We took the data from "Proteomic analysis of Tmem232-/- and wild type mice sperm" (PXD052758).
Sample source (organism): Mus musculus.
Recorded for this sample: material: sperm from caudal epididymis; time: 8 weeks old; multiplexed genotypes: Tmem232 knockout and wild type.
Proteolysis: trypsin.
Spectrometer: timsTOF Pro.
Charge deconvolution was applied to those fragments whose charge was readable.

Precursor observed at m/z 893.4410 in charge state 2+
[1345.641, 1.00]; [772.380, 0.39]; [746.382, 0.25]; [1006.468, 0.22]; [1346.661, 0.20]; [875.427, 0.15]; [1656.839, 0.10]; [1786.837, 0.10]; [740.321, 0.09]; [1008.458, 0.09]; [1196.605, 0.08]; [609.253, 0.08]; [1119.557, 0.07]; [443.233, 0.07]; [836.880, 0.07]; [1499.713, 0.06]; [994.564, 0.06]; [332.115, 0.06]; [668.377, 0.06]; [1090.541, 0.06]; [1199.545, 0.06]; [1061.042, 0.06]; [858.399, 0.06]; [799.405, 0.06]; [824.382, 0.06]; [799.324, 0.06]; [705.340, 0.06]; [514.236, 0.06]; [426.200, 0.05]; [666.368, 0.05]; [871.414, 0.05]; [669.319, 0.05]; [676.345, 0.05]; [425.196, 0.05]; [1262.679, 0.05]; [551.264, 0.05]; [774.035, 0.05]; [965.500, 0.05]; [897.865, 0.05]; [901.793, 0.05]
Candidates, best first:
1) ELPTPELMEAWGDAVK: very likely, 90%
Modified residues: none
Mass error: +1.1 ppm
Bonds covered: 7 of 15
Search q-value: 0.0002
Protein: Complement component C8 beta chain (C8b, Q8BH35)
Position in protein: 441-456
Identified fragments: 551.264 (y10-H2O++), 746.382 (y7), 772.380 (y14++), 858.399 (y8-NH3), 875.427 (y8), 1006.468 (y9), 1119.557 (y10), 1345.641 (y12), 1656.839 (y15)